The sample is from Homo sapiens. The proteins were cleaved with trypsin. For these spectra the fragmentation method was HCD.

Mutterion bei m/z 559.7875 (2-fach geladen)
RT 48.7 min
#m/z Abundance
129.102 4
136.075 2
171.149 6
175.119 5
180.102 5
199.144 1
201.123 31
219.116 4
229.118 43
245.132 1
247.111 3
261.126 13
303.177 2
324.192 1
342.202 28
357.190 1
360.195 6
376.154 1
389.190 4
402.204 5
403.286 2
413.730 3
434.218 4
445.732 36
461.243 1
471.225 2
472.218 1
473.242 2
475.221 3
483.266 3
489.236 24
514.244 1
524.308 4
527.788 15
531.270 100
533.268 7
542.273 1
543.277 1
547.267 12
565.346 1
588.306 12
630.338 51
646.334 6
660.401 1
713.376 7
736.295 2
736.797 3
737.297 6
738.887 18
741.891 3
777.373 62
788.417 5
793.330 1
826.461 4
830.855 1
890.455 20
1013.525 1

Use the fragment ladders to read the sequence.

The precursor appears at m/z 559.7875 with charge 2+; its neutral mass is 1117.560 Da.

Take water plus a proton (19.018) as the start and read the y series from the C-terminus:
y1 175.119: +156.101 = R
y2 303.177: +128.058 = Q
y3 434.218: +131.041 = M
y4 531.270: +97.052 = P
y5 630.338: +99.068 = V
y6 777.373: +147.035 = M(+15.99)
y7 890.455: +113.082 = L/I
Last y ion to MH+: 228.11 = a gap that fits D + L/I, or E + V, or M + P (order open)

From the N-terminus, the b series, with one proton (1.007) as its origin:
b2 229.118: +228.111 = a gap that fits D + L/I, or E + V, or M + P (order open)
b3 342.202: +113.084 = L/I
b4 489.236: +147.034 = M(+15.99)
b5 588.306: +99.070 = V

Result: {228.111}LM(ox)VPMQR, incomplete where a mass is shown. L stands for leucine or isoleucine, which have the same mass.

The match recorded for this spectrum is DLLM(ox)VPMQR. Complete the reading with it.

228.111 Da is DL, whose residues add up to 228.111.
Calculated mass 1117.562 Da; observed 1117.560 Da.

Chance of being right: 0.99
Explained peaks:
175.119: y1
303.177: y2
434.218: y3
531.270: y4
630.338: y5
777.373: y6
389.190: y6^2
890.455: y7
445.732: y7^2
229.118: b2
342.202: b3
489.236: b4
588.306: b5
514.244: y4-17
713.376: y6-64
357.190: y6-64^2
826.461: y7-64
413.730: y7-64^2
324.192: b3-18
471.225: b4-18
524.308: b5-64
201.123: a2
461.243: a4
527.788: prec-64^2
219.116: internal M(ox)V-28
247.111: internal M(ox)V
261.126: internal LM(ox)
360.195: internal LM(ox)V